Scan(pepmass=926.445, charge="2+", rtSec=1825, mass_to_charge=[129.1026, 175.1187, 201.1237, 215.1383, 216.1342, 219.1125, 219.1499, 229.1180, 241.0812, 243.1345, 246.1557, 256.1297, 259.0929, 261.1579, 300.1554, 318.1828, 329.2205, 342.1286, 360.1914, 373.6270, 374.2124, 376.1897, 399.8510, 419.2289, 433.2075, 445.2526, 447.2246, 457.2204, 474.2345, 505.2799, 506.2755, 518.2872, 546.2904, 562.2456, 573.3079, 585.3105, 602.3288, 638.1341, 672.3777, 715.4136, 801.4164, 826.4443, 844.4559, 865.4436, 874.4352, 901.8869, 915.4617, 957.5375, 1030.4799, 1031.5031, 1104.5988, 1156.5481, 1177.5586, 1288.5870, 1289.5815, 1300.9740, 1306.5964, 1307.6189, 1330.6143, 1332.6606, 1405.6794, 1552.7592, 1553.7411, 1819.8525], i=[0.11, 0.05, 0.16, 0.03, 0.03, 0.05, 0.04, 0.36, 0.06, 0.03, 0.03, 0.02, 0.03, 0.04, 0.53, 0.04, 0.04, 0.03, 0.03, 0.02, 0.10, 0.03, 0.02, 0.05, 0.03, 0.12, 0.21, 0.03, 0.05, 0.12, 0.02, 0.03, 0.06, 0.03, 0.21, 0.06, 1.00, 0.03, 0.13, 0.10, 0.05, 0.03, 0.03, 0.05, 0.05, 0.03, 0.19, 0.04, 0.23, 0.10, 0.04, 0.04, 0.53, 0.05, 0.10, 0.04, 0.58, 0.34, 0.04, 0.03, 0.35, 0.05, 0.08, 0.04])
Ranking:
1. DIAFVEFDNEVQAGAAR (0.99)
Modifications: none
Chemical formula: C81H122N22O28
Theoretical neutral mass: 1850.8799 Da
Backbone bonds with an ion: 14 of 16
Protein: U1 small nuclear ribonucleoprotein A (SNRPA, P09012)
Residues: 245-261
Observed mass: 1850.875 Da
Order taken from the database: D1-I2, G14-A15
Fragment assignments: [(1306.60, "y12"), (300.16, "b3"), (1177.56, "y11"), (229.12, "b2"), (1405.68, "y13"), (1030.48, "y10"), (573.31, "y6"), (447.22, "b4"), (915.46, "y9"), (201.12, "a2"), (672.38, "y7"), (445.25, "y5"), (374.21, "y4"), (1289.58, "y12-NH3"), (546.29, "b5"), (219.11, "int AF"), (801.42, "y8"), (419.23, "a4"), (1288.59, "y12-H2O"), (175.12, "y1"), (1552.76, "y14"), (318.18, "int AFV"), (246.16, "y2")]

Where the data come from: The sample material stems from Homo sapiens. The sample: run type: fraction series; strain: Hep3B; material: cells; health: hepatocellular carcinoma; method: Q Exactive, data-dependent LC-MS/MS; fraction: fraction 24. Ion dissociation was performed by HCD.